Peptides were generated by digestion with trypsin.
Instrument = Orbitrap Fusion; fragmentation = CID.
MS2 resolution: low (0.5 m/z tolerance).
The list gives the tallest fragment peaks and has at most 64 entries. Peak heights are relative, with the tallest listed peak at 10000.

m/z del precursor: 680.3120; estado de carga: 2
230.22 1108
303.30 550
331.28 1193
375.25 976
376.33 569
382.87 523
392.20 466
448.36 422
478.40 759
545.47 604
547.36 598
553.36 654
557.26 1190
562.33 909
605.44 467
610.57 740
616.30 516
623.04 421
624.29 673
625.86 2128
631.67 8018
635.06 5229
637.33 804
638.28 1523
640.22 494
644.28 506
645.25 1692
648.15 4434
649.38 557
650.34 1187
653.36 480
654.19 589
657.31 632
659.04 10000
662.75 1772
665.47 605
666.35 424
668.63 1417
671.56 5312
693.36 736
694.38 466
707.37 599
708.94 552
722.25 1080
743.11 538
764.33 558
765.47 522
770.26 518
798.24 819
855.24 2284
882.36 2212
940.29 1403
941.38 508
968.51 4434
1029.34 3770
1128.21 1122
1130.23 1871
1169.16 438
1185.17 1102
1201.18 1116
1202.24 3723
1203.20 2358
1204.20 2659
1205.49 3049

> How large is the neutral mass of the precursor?
Take the m/z, subtract 1.00728, multiply what remains by 2, and you get 1358.609 Da.

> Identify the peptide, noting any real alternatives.
(+229.16)-TFC(+57.02)C(+57.02)GIC(+57.02)GR (confidence 99%)

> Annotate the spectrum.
{"y3": 392.20, "y5": 562.33, "y6": 722.25, "y7": 882.36, "y8": 1029.34, "b1": 331.28, "b2": 478.40, "b3": 638.28, "b4": 798.24, "b5": 855.24, "b6": 968.51, "b7": 1128.21, "y3-NH3": 375.25, "a1": 303.30, "a4": 770.26, "precursor-H2O²⁺": 671.56}

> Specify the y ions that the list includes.
y3, y5, y6, y7 and y8.

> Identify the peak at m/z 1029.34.
mz=1029.34; ion=y8; description=the last 8 residues (FCCGICGR), charge 1+

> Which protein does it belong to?
Zinc finger protein 865 (ZNF865, P0CJ78), residues 549 to 557.